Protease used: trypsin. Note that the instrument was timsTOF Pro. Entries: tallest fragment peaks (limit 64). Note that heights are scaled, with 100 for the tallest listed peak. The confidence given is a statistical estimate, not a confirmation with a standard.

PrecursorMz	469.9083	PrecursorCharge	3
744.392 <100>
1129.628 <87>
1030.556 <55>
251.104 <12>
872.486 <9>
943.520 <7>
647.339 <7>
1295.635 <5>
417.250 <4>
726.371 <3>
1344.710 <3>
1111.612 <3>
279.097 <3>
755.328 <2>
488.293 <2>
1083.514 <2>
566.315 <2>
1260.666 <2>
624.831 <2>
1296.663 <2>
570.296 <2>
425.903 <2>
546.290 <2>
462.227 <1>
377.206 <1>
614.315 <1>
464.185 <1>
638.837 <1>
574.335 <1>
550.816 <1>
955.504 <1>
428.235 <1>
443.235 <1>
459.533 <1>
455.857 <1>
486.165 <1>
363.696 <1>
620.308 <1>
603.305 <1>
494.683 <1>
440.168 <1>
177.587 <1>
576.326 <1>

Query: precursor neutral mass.
From (m/z − 1.00728) × 3 we get 1406.703 Da.

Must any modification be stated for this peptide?
Negative.

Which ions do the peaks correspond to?
y3 at 417.250 | y4 at 546.290 | y5 at 647.339 | y6 at 744.392 | y7 at 872.486 | y8 at 943.520 | y9 at 1030.556 | y10 at 1129.628 | b2 at 279.097 | y6-H2O^2 at 363.696 | y7-NH3^2 at 428.235 | y10-H2O at 1111.612 | a2 at 251.104

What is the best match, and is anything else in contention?
#1 DYVSAKPTELER	99%

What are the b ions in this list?
b2.